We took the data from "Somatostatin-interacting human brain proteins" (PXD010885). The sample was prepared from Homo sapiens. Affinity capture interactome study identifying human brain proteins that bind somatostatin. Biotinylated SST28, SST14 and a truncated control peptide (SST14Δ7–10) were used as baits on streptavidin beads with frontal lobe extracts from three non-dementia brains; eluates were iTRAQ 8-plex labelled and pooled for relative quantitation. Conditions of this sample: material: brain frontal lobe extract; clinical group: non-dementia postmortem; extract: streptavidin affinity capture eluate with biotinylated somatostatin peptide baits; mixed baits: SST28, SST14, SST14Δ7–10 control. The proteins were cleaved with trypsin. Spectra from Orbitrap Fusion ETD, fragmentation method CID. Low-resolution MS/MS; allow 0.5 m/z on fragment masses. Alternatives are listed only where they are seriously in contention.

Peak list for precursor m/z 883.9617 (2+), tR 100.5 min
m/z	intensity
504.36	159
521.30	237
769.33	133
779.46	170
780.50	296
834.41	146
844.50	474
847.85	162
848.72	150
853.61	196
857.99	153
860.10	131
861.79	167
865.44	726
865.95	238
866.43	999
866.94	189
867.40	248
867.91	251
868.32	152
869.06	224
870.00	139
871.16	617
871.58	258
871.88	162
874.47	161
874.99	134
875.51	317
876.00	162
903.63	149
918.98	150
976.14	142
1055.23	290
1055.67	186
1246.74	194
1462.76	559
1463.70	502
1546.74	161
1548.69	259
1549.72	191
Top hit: K[+304.2054]NFYFLEMNTR (30%); or something unlisted (70%)
Assignments: 521.30 y4, 1246.74 b7, 504.36 y4-NH3, 874.99 prec-H2O++